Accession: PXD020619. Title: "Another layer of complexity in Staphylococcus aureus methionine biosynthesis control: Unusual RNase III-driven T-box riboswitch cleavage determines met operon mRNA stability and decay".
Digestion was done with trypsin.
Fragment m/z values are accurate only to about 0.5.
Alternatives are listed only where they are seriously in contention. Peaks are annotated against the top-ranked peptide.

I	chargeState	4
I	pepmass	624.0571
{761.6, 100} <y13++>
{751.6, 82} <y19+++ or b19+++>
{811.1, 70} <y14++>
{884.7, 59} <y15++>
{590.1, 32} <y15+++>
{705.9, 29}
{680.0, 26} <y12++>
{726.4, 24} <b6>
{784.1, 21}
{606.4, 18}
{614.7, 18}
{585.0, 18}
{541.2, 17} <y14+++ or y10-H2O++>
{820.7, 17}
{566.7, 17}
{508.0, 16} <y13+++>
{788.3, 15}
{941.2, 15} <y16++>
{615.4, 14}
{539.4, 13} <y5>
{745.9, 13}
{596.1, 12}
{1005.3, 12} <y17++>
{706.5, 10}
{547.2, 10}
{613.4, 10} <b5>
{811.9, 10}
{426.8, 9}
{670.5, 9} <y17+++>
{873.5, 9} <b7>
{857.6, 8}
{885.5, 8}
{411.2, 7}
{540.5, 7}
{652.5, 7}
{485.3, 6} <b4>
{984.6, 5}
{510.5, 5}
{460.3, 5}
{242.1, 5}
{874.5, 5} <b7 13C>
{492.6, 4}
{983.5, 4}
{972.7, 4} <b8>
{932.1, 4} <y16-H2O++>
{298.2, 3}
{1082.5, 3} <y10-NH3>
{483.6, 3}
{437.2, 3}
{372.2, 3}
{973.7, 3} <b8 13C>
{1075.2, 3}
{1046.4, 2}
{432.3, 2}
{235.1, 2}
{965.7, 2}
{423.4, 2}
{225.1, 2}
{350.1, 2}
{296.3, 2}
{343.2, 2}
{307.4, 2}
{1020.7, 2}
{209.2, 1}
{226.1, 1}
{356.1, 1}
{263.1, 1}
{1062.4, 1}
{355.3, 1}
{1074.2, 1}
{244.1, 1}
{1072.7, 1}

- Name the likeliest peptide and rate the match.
  - LQNEQIFVYVC(+57.02)HGNHDPLSSK(+8.01) (0.99)

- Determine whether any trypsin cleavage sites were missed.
  None.